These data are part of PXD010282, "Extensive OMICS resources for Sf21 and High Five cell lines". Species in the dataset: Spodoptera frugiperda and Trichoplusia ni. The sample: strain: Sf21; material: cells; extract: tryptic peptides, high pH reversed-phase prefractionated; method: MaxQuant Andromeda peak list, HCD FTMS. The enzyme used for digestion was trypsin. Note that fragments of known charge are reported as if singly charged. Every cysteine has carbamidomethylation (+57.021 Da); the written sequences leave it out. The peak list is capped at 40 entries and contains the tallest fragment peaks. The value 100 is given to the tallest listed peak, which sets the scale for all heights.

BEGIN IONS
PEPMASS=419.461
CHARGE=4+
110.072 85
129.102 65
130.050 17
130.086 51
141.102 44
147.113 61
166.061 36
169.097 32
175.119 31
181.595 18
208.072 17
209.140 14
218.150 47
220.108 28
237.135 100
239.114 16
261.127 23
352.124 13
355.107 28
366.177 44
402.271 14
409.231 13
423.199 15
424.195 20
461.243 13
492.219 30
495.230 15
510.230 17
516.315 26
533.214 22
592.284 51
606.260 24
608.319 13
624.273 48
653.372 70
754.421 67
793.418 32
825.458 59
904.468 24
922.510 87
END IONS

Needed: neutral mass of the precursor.
M = (m/z − 1.00728) × 4 = 1673.815 Da.

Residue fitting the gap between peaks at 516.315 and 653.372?
The distance between the peaks is 137.057, which fits the residue mass of histidine (H), 137.059.

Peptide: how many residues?
It contains 16 residues.

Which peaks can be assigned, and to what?
mz,ion
147.11,y1 +K
218.15,y2 +A
402.27,y4 +AL
516.32,y5 +N
653.37,y6 +H
754.42,y7 +T
825.46,y8 +A
922.51,y9 +P
237.14,b2 +VH
366.18,b3 +E
423.20,b4 +G
510.23,b5 +S
624.27,b6 +N
129.10,y1-H2O
130.09,y1-NH3
492.22,b5-H2O
606.26,b6-H2O
209.14,a2
141.10,internal-PA-CO
169.10,internal-PA
239.11,internal-TH
424.20,internal-ATHN
592.28,internal-PATHNA
110.07,Imm-H

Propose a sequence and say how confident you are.
VHEGSNEPATHNALAK (99%)

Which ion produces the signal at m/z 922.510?
Peak m/z 922.510 -> y9: the last 9 residues (PATHNALAK), charge 1+.